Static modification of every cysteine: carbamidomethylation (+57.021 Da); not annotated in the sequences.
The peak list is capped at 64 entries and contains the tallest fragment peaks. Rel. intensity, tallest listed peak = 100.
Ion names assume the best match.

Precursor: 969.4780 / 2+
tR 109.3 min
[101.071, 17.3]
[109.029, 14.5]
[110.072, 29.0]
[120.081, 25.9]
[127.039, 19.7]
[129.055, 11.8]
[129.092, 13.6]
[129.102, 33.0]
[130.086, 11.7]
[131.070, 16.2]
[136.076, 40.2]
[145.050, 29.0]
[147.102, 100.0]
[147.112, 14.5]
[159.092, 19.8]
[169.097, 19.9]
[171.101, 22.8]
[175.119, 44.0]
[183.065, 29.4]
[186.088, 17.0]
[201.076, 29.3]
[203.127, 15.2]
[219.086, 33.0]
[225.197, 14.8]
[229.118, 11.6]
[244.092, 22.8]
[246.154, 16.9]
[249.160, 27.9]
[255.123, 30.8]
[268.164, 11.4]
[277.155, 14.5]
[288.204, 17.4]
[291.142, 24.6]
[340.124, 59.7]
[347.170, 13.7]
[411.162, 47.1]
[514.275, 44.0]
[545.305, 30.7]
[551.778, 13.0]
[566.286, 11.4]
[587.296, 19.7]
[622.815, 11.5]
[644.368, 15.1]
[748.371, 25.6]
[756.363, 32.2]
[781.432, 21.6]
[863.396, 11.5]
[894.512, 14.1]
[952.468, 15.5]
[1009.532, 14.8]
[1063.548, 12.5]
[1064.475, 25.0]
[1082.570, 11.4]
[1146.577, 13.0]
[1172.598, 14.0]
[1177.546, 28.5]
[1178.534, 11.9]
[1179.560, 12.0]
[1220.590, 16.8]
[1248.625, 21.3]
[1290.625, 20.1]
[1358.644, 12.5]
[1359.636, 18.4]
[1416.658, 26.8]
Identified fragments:
mz,ion
175.119,y1
246.154,y2
514.275,y5
748.371,y7
863.396,y8
1064.475,y10
1177.546,y11
1290.625,y12
277.155,b2
249.160,a2
244.092,int. GEG
101.071,immonium Q
120.081,immonium F
136.076,immonium Y
Putative peptide: YLGEGQLLNSDSFPGNAR
Estimated probability: 0.99
Competing matches: -
Mods: none | Calculated monoisotopic mass: 1936.9279 Da | Explained intensity: 25% | Bond coverage: 9 of 17 | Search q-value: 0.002 | Protein: NADP-dependent glyceraldehyde-3-phosphate dehydrogenase (CHLRE_12g556600v5, A0A2K3D5S6) | Location: 132-149 | Species: Chlamydomonas reinhardtii | Neutral mass: 1936.941 Da | Order taken from the database: Y1-L2, G3-Q6, N9-S10, S12-F13, P14-N16

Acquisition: Sample source (organism): Chlamydomonas reinhardtii. The study asks how different transition zone proteins control the protein composition of cilia in Chlamydomonas reinhardtii. Cilia were isolated from wild type and three transition zone mutants (tctn1, cep290, nphp4) and profiled by label-free proteomics. The sample: strain: 21gr (CC-1690, mt+); genotype: wild type; material: cilia. Cleavage enzyme: trypsin. How were the spectra acquired? On Q Exactive HF, using HCD.